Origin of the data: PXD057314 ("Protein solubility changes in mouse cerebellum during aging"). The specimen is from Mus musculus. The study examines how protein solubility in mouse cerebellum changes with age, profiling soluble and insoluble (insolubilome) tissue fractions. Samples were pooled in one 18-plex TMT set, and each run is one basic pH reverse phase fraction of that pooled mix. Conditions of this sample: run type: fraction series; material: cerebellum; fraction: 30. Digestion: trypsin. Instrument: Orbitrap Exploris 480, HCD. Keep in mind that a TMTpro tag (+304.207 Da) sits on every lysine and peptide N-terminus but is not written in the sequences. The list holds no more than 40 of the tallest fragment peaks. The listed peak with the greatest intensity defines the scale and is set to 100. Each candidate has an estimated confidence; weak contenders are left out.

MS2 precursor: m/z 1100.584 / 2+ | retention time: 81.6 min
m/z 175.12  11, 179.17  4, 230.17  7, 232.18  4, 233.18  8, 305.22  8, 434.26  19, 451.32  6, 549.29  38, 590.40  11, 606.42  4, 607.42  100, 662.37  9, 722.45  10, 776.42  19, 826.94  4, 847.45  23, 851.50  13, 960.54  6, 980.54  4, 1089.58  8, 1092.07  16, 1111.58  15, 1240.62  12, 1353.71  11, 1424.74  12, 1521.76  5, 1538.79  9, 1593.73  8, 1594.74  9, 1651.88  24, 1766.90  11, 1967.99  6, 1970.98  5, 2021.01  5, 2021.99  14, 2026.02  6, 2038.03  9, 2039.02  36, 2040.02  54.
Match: EDINAIEMEEDKR - 0.99
Mods: only the fixed ones | Calculated monoisotopic mass: 2199.1338 Da | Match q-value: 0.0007 | Protein: RNA-binding protein 25 (Rbm25, B2RY56) | Measured neutral mass: 2199.153 Da | Stretches of unproven order: none
Fragment assignments: 175.12 (y1+); 305.22 (intact tag); 434.26 (b1+); 549.29 (b2+); 590.40 (y2-NH3+); 607.42 (y2+); 662.37 (b3+); 722.45 (y3+); 776.42 (b4+); 847.45 (b5+); 851.50 (y4+); 960.54 (b6+); 980.54 (y5+); 1089.58 (b7+); 1092.07 (prec-NH3++); 1111.58 (y6+); 1240.62 (y7+); 1353.71 (y8+); 1424.74 (y9+); 1521.76 (y10-NH3+); 1538.79 (y10+); 1593.73 (b11+); 1594.74 (b11+ iso1); 1651.88 (y11+); 1766.90 (y12+)